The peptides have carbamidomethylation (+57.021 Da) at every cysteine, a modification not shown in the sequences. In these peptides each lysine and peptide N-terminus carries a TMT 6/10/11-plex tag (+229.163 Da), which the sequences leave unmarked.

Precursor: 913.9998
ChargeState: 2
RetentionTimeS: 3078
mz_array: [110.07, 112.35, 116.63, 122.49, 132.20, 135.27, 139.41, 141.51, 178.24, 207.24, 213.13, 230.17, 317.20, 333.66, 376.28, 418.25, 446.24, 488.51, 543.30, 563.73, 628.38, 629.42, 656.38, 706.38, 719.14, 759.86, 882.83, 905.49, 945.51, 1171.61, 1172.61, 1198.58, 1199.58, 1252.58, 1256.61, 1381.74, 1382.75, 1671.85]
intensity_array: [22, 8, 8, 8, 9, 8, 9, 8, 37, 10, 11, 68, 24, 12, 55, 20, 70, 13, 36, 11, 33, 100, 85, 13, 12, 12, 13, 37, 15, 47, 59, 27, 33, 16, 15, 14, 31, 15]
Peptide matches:
1) SEPIPESNDGPVK	high, 99%
Modifications: only the fixed ones
Theoretical neutral mass: 1825.9827 Da
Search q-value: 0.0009
Protein match: Protein disulfide-isomerase (PDIA3, A0ABI8ACP4)
Position in protein: 367-379
Protein's organism: Felis catus
Peaks accounted for:
m/z 376.28: y_1
m/z 629.42: y_4
m/z 945.51: y_7
m/z 1171.61: y_9
m/z 1381.74: y_11
m/z 317.20: b_1
m/z 446.24: b_2
m/z 543.30: b_3
m/z 656.38: b_4
m/z 1198.58: b_9
m/z 418.25: a_2
m/z 628.38: a_4
m/z 905.49: precursor-NH3^2
m/z 230.17: cleaved tag
m/z 1172.61: y_9 M+1
m/z 1199.58: b_9 M+1

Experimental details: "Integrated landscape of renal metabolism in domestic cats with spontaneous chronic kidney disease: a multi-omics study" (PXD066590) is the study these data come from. Organism(s): Felis catus. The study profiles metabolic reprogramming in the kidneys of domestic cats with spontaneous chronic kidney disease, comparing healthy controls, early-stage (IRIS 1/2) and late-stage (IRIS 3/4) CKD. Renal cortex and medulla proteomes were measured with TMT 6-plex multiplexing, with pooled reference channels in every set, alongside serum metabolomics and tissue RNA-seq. Proteolysis: trypsin. The mass spectrometer was Orbitrap Fusion Lumos.